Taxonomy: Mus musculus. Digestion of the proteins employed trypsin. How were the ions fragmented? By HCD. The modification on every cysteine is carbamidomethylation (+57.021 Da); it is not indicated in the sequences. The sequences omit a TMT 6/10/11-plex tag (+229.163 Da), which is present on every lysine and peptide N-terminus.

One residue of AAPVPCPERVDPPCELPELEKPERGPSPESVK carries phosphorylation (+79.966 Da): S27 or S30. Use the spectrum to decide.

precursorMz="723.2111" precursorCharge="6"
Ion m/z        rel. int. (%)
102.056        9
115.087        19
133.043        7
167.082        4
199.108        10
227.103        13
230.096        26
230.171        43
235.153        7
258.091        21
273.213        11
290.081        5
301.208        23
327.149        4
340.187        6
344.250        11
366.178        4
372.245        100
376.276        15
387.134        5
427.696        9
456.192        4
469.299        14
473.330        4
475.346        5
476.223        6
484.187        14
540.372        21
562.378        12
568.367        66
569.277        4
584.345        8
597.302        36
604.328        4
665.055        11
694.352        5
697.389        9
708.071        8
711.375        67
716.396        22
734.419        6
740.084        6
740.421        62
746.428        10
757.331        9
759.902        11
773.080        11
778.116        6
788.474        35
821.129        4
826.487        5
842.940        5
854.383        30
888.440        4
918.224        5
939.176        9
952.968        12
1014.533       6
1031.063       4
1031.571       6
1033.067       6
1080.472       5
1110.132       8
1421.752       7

Modification site S27, peptide AAPVPCPERVDPPCELPELEKPERGPS(+79.97)PESVK. When tested against y3 at 562.378 and y5 at 788.474, the placement at S27 holds and the placement at S30 does not.

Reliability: firm
Annotated peaks: 102.056 (imm. E), 133.043 (imm. C(cam)), 199.108 (int PE-CO), 227.103 (int PE), 230.096 (int PC-CO), 230.171 (whole tag), 258.091 (int PC), 273.213 (a1), 290.081 (int CE), 301.208 (b1), 340.187 (int ELP), 344.250 (a2), 372.245 (b2), 376.276 (y1), 387.134 (int CPE), 469.299 (b3), 475.346 (y2), 484.187 (int PCPE), 540.372 (a4), 562.378 (y3), 568.367 (b4), 584.345 (y9-H3PO4(2+)), 597.302 (int PERVD), 604.328 (b9(2+)), 694.352 (int PERVDP), 697.389 (y11-H3PO4(2+)), 711.375 (b11(2+)), 759.902 (b12(2+)), 773.080 (y16(3+)), 788.474 (y5), 826.487 (int PELEK), 888.440 (b14(2+)), 952.968 (b15(2+)), 1110.132 (y16-H3PO4(2+)), 1421.752 (b11)